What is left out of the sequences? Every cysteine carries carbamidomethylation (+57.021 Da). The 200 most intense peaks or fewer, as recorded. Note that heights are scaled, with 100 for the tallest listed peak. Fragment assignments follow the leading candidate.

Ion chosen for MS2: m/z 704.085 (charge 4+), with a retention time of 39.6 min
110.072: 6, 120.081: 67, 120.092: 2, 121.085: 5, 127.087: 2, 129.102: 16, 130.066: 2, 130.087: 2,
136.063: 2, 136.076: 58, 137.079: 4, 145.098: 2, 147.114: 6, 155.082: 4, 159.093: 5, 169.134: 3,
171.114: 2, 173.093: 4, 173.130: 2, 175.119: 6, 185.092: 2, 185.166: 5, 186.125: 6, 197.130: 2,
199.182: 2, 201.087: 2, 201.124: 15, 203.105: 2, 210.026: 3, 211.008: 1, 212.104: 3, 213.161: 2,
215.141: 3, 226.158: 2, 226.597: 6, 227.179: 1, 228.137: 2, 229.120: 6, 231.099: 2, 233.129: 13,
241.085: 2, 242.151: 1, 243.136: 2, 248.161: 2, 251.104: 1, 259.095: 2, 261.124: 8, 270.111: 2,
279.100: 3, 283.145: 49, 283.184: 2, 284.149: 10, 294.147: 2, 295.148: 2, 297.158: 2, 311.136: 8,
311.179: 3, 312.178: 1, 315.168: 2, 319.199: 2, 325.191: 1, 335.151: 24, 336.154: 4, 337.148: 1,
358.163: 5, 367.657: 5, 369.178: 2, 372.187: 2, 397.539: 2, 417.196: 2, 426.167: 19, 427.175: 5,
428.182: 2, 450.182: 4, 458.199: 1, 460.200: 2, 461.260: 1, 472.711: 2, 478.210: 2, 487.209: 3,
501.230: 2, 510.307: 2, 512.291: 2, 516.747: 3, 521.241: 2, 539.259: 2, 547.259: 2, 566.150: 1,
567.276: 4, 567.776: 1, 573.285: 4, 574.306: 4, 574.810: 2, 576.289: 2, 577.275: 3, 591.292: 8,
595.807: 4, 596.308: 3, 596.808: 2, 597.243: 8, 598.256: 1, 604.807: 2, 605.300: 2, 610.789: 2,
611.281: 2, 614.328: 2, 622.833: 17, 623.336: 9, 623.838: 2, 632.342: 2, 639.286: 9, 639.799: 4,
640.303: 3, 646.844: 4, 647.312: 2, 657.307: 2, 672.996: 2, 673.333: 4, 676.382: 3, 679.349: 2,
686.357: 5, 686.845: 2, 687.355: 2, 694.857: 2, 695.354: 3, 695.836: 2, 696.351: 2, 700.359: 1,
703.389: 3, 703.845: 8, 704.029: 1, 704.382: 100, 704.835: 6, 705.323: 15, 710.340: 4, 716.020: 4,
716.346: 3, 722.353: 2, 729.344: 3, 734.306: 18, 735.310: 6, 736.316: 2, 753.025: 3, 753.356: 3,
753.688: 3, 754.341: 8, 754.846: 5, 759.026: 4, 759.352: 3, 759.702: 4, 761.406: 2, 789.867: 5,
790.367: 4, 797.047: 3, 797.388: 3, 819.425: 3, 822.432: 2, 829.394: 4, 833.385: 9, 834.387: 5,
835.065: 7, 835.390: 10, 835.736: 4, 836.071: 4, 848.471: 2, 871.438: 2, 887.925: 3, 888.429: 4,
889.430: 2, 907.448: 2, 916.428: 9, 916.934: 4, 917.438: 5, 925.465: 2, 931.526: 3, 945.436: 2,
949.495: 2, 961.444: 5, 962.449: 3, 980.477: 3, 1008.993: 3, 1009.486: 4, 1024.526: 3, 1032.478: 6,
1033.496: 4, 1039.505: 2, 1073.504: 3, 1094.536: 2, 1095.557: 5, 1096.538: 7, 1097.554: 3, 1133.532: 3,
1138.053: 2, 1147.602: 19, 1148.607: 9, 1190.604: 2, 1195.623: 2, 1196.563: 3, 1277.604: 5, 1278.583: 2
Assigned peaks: 110.07 is imm(H); 120.08 is imm(F); 121.09 is imm(F) isotope; 127.09 is int. GP-CO; 136.08 is imm(Y); 137.08 is imm(Y) isotope; 145.10 is int. AT-CO; 155.08 is int. GP; 169.13 is int. PV-CO; 171.11 is int. VA; 173.09 is int. AT; 175.12 is y1; 186.13 is int. GK; 197.13 is int. PV; 201.12 is int. DI-CO; 203.11 is int. TE-CO; 215.14 is int. IE-CO; 228.14 is int. QV; 229.12 is int. DI; 231.10 is int. TE; 241.09 is int. EE-H2O; 243.14 is int. IE; 251.10 is int. YD-CO; 259.10 is int. EE; 279.10 is int. YD; 283.15 is a2; 284.15 is a2 isotope; 297.16 is int. EGK-H2O; 311.14 is b2; 315.17 is int. EGK; 325.19 is int. GPVA; 335.15 is y2; 336.15 is y2 isotope; 358.16 is int. DIE; 367.66 is y5++; 417.20 is y6++; 426.17 is b3; 450.18 is y3; 472.71 is y7-NH3++; 487.21 is int. DIEE; 516.75 is y8++; 521.24 is b4-H2O; 539.26 is b4; 567.28 is y9++; 567.78 is y9++ isotope; 597.24 is y4; 610.79 is y10++; 611.28 is y17+++; 639.29 is y11++; 673.00 is y19+++; 673.33 is y19+++ isotope; 695.35 is b13-H2O++; 695.84 is b13-NH3++; 716.02 is y20+++; 734.31 is y5; 735.31 is y5 isotope; 736.32 is y5 2nd isotope; 754.34 is y13++; 754.85 is y13++ isotope; 759.03 is y21+++; 789.87 is y14++; 790.37 is y14++ isotope; 833.39 is y6; 834.39 is y6 isotope; 835.07 is y23+++; 887.93 is y16++; 888.43 is y16++ isotope; 916.43 is y17++; 916.93 is y17++ isotope; 917.44 is y17++ 2nd isotope; 961.44 is y7; 962.45 is y7 isotope; 980.48 is y18++; 1008.99 is y19++; 1009.49 is y19++ isotope; 1032.48 is y8; 1073.50 is y20++; 1133.53 is y9; 1138.05 is y21++; 1277.60 is y11
Top candidate: FYDIEEGKGPVATEGSTAQVHFDCR
ID confidence: 0.90
Other possibilities: none
Modifications: only the fixed ones | Share of listed intensity explained: 51% | Backbone bonds with an ion: 21 of 24 | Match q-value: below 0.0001 | Order taken from the database: F1-Y2, P10-V11, T13-E14

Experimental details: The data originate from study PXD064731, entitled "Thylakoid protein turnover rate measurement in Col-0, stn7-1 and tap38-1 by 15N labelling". The sample originates from Arabidopsis thaliana. Thylakoid proteins reduced (TCEP), alkylated (iodoacetamide), trypsin in-solution digest, C18 desalting; nano-LC (Ultimate 3000, PepMap C18) on Orbitrap Exploris 240 with a long acetonitrile gradient; 15N metabolic labelling for turnover. Enzyme used for proteolysis: trypsin. Mass spectrometer Orbitrap Exploris 240, fragmentation HCD.